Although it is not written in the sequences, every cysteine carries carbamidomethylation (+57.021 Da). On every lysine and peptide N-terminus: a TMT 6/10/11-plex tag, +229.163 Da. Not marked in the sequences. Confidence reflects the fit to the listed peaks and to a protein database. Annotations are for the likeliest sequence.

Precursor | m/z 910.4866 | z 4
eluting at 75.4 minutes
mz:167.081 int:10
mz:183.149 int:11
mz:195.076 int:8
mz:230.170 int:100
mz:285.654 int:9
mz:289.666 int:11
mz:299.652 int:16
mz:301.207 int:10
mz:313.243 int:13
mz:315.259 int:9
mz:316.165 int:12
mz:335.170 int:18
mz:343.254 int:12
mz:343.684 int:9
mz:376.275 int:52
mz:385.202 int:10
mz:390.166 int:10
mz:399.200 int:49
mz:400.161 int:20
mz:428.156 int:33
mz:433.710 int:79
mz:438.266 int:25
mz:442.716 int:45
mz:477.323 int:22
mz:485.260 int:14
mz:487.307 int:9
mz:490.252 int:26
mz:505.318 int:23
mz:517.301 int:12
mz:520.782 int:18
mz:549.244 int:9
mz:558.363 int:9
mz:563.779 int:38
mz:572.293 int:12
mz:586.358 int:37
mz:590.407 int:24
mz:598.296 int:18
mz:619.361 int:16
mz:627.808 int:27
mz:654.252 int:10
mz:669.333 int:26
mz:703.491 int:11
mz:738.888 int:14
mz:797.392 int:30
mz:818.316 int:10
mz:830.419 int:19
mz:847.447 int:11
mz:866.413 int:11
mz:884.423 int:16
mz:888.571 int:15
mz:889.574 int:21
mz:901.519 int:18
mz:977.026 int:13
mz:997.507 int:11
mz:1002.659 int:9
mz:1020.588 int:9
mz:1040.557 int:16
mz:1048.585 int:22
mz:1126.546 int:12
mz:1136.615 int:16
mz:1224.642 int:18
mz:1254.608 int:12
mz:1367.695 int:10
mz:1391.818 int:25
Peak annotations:
376.275,y1
505.318,y2
619.361,y3
830.419,y5
1040.557,y7
520.782,y7 2+
1224.642,y9
1136.615,y16 2+
301.207,b1
438.266,b2
598.296,b3
299.652,b3 2+
669.333,b4
335.170,b4 2+
797.392,b5
399.200,b5 2+
884.423,b6
442.716,b6 2+
997.507,b7
1126.546,b8
563.779,b8 2+
1254.608,b9
627.808,b9 2+
1367.695,b10
977.026,b13 2+
487.307,y2-H2O
866.413,b6-H2O
433.710,b6-H2O 2+
490.252,b7-H2O 2+
316.165,internal PFA
586.358,internal PMK
901.519,internal PMKPFA
230.170,cleaved tag
Rank 1: AHCAQSIEQLPMKPFAFPSPLN(-17.03)NNEK, 35%; AHCAQSIEQLPMKPFAFPSPLNN(-17.03)NEK, 35%
Too few site-determining ions to place the modification firmly.
Measured neutral mass: 3637.917 Da

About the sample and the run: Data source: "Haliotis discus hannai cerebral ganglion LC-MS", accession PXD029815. Organism: Haliotis discus hannai. Ganglia lysed in urea/SDS buffer, trypsin digested, desalted, TMT 10-plex labelled, high-pH C18 fractionated into 10 fractions; EASY-nLC 1200 with Q Exactive HF-X, positive DDA, top-40 HCD. The sample: run type: fraction series; material: cerebral ganglion; time of day: 00:00 (group D) and 12:00 (group L) mixed in TMT set. Enzymatic digestion was performed using trypsin. The spectra were recorded with HCD fragmentation.